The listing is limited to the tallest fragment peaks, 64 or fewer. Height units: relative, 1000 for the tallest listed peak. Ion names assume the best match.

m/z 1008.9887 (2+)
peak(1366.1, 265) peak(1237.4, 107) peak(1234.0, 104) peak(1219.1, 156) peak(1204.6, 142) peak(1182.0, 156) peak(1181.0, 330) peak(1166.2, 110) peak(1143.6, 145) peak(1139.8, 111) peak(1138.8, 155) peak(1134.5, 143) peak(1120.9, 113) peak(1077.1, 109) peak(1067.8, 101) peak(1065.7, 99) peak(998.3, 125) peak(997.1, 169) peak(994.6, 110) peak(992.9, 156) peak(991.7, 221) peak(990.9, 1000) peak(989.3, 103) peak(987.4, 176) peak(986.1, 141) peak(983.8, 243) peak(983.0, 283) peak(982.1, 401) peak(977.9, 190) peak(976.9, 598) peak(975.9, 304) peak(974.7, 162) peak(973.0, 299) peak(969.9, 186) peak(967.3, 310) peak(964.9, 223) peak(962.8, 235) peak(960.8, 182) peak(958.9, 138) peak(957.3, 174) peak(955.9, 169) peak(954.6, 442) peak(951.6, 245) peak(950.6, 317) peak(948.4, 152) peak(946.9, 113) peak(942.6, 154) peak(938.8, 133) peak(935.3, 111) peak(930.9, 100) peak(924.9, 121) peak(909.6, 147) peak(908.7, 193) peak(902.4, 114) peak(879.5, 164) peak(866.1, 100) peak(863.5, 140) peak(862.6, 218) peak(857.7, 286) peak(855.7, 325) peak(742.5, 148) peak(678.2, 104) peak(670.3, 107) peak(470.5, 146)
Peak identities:
ion	m/z
y7	855.7
y8 +V	954.6
y9 +I	1067.8
y10 +A	1138.8
b8	879.5
b9 +A	950.6
b8-NH3	862.6
b8-NH3 isotope	863.5
b9 isotope	951.6
y10 isotope	1139.8
Top hit: SAENYSNLAIVHAQENEK
Confidence: 90%
Elemental formula: C85H133N25O32; Intensity explained: 17%; From protein: Gamma carbonic anhydrase (SELMODRAFT_145865, D8RCC3)

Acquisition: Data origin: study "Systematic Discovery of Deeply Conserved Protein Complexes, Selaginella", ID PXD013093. Organism(s): Selaginella moellendorffii. Conditions of this sample: run type: fraction series; material: green tissue; extract: native protein extract, size exclusion chromatography; fraction: SEC fraction 03. Proteolysis was carried out with trypsin. The instrument was Orbitrap Fusion Lumos. Fragment m/z values are accurate only to about 0.5.